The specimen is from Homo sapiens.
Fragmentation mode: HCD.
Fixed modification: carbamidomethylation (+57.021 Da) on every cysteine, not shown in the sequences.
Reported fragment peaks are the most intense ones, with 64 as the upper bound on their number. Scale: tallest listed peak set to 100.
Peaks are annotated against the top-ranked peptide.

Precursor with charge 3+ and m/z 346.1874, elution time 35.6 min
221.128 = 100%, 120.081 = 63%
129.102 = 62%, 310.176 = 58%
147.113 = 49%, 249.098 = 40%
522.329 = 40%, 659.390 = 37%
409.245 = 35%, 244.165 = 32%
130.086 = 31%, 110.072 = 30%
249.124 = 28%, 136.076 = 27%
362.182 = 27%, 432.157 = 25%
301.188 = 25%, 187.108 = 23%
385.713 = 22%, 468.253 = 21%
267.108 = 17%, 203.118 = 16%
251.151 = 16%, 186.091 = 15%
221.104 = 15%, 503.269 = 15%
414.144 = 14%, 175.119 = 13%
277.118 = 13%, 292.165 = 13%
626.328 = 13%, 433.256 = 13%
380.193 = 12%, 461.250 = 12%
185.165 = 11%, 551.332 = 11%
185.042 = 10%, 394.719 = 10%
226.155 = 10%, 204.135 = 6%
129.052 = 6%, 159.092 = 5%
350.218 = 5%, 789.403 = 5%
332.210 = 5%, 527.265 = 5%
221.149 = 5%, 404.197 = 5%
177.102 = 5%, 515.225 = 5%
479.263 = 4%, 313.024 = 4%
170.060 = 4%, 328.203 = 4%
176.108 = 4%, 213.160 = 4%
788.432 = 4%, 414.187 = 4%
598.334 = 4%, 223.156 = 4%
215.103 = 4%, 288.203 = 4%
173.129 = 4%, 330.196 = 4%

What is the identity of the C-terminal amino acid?
It is lysine (K).

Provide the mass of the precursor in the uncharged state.
Take the m/z, subtract 1.00728, multiply what remains by 3, and you get 1035.540 Da.

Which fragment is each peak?
110.072: immonium H
120.081: immonium F
129.102: y1-H2O
130.086: y1-NH3
136.076: immonium Y
147.113: y1
185.165: LV-CO internal
213.160: LV internal
221.128: a2
223.156: HL-CO internal
249.098: EH-H2O internal
249.124: b2
251.151: HL internal
267.108: EH internal
277.118: FE internal
292.165: y2-H2O
310.176: y2
330.196: y5(2+)
350.218: HLV internal
362.182: EHL-H2O internal
380.193: EHL internal
385.713: y6-H2O(2+)
394.719: y6(2+)
409.245: y3
468.253: y7(2+)
479.263: EHLV internal
515.225: b4
522.329: y4
527.265: FEHL internal
659.390: y5
788.432: y6

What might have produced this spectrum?
#1 TFEHLVYK: almost certain, 99%

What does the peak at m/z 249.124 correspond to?
The signal at m/z 249.124 corresponds to b2, namely the first 2 residues (TF), charge 1+.

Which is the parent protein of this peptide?
Disintegrin and metalloproteinase domain-containing protein 29 (ADAM29, Q9UKF5), residues 144 to 151; the same sequence is also encoded elsewhere (other genes: 2).

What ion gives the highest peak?
m/z 221.128 is labelled a2, which refers to the first 2 residues (TF), charge 1+, minus CO.

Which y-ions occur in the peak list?
y1, y2, y3, y4, y5, y6 and y7.